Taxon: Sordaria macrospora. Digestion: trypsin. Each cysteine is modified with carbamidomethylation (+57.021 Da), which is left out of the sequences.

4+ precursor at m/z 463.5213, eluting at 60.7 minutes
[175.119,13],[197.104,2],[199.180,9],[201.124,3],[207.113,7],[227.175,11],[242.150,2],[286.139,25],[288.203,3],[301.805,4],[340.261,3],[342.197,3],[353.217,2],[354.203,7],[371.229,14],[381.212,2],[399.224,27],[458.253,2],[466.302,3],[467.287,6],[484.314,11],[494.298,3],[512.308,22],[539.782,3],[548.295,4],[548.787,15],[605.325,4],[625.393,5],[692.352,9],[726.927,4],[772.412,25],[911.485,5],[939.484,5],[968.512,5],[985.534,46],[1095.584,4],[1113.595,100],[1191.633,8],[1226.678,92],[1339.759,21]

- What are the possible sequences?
  LGDILILQGRPCQVIR (confidence 0.99)

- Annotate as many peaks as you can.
  175.119 y1
199.180 int. IL-CO
227.175 int. IL
242.150 int. LQ
286.139 b3
288.203 y2
340.261 int. ILI
371.229 a4
381.212 b4-H2O
399.224 b4
484.314 a5
494.298 b5-H2O
512.308 b5
548.787 y9-NH3++
605.325 y10-NH3++
625.393 b6
726.927 y12++
772.412 y6
911.485 y7-NH3
968.512 y8-NH3
985.534 y8
1113.595 y9
1226.678 y10
1339.759 y11

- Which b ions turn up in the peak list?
  b3, b4, b5 and b6.

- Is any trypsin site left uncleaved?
  None.

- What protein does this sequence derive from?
  Translation elongation factor IF5A C-terminal domain-containing protein (SMACR_01601, A0A8S8ZZ67), residues 42 to 57.

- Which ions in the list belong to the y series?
  y1, y2, y6, y8, y9, y10, y11 and y12.